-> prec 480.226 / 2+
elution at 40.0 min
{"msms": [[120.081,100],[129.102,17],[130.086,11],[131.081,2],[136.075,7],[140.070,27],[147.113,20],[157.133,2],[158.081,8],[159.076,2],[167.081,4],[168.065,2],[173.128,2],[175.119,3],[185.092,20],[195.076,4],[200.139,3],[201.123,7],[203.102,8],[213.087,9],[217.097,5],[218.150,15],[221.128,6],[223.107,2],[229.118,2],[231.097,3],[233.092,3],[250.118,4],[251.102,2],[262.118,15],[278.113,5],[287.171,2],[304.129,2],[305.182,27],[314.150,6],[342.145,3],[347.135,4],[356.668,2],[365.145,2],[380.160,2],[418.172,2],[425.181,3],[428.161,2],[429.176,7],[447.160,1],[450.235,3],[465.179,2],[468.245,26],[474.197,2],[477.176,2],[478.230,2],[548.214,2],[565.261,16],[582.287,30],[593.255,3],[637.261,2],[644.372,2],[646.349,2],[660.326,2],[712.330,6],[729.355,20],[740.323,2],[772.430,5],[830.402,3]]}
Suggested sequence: ETFNYSAK
Probability: 0.99
Elemental formula: C43H62N10O15 | Theoretical neutral mass: 958.4396 Da | Share of listed intensity explained: 74% | Bond coverage: 7 of 7 | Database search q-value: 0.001
What each peak is: 120.08 -> imm F, 129.10 -> y1-H2O, 130.09 -> y1-NH3, 131.08 -> int SA-CO, 136.08 -> imm Y, 147.11 -> y1, 159.08 -> int SA, 200.14 -> y2-H2O, 201.12 -> y2-NH3, 203.10 -> a2, 213.09 -> b2-H2O, 218.15 -> y2, 223.11 -> int YS-CO, 231.10 -> b2, 233.09 -> int YS-H2O, 250.12 -> int NY-CO, 251.10 -> int YS, 262.12 -> int FN, 278.11 -> int NY, 287.17 -> y3-H2O, 305.18 -> y3, 347.14 -> int NYS-H2O, 356.67 -> y6-NH3 2+, 365.15 -> int NYS, 425.18 -> int FNY, 450.24 -> y4-H2O, 468.25 -> y4, 474.20 -> b4-H2O, 565.26 -> y5-NH3, 582.29 -> y5, 637.26 -> b5-H2O, 712.33 -> y6-NH3, 729.36 -> y6, 830.40 -> y7

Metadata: Derived from Marchantia polymorpha. The protein sample was treated with trypsin for digestion. Acquisition: HCD on Orbitrap Exploris 480.